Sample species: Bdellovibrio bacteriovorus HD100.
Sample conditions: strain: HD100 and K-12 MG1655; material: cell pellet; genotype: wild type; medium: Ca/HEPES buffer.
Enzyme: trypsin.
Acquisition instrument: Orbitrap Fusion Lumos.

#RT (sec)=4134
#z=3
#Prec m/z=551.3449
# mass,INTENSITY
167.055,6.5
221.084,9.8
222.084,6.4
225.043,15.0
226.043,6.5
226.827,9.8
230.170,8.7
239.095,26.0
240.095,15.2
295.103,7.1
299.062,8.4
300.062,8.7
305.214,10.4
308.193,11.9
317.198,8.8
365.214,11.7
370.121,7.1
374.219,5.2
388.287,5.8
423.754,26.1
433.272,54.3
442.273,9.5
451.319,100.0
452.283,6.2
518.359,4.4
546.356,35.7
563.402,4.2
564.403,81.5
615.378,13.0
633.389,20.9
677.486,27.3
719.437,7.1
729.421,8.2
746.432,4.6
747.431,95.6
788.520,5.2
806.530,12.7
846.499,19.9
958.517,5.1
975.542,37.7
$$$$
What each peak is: 451.319 y1 +K(tmtpro), 564.403 y2 +L, 677.486 y3 +I, 806.530 y4 +E, 433.272 b1 +(tmtpro)-Q, 546.356 b2 +I, 633.389 b3 +S, 747.431 b4 +N, 846.499 b5 +V, 975.542 b6 +E, 788.520 y4-H2O, 615.378 b3-H2O, 729.421 b4-H2O, 958.517 b6-NH3, 518.359 a2, 719.437 a4, 305.214 intact tag
Rank 1: (tmtpro)-QISNVEILK(tmtpro) (confidence 0.99)
Elemental formula: C62[13C]14H132N14[15N]4O21
Calculated monoisotopic mass: 1651.0166 Da
Bond coverage: 8 of 8
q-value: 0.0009
Stretches of unproven order: none